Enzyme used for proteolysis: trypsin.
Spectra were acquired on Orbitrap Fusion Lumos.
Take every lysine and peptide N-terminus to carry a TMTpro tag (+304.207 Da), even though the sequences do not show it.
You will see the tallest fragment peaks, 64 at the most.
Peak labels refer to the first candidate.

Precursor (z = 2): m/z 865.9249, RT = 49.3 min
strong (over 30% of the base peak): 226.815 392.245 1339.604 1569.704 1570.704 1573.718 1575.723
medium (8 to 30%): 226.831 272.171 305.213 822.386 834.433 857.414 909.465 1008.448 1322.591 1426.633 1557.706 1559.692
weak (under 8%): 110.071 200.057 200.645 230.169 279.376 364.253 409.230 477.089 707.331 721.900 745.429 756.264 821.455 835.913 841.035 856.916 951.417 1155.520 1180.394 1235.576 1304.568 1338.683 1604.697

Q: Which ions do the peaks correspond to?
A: Imm-H at 110.071; y2 at 272.171; cleaved tag at 305.213; a1 at 364.253; b1 at 392.245; y3 at 409.230; y6 at 822.386; precursor-H2O++ at 856.916; precursor-NH3++ at 857.414; b6 at 909.465; y8 at 1008.448; y9 at 1155.520; b8 at 1235.576; y11 at 1339.604

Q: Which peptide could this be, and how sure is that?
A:
- SPSFGEYYSHPR: high, 99%